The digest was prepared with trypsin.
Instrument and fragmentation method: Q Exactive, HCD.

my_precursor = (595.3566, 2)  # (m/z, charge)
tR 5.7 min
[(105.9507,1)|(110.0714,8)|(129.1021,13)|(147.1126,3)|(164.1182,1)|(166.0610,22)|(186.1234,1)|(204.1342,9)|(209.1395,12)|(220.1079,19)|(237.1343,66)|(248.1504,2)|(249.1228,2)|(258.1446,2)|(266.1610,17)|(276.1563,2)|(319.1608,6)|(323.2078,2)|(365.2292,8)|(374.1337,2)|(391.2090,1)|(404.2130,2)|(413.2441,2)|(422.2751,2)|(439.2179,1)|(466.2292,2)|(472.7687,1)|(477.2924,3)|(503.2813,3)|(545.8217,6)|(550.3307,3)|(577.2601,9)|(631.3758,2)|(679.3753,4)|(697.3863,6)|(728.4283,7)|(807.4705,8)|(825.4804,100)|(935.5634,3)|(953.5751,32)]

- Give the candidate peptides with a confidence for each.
  VHKPPKVQEK
Estimated probability: 0.99

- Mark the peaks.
  imm H (110.0714); y1-18 (129.1021); y1 (147.1126); a2 (209.1395); b2 (237.1343); y2-18 (258.1446); HK internal (266.1610); y2 (276.1563); KPP internal (323.2078); b3 (365.2292); y3 (404.2130); y7(2+) (413.2441); PPKV internal (422.2751); y8(2+) (477.2924); y4 (503.2813); y9(2+) (545.8217); PPKVQ internal (550.3307); y5 (631.3758); PPKVQE internal (679.3753); y6 (728.4283); y7-18 (807.4705); y7 (825.4804); y8-18 (935.5634); y8 (953.5751)

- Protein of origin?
  Alpha-actinin-4 (ACTN4, O43707), residues 341 to 350.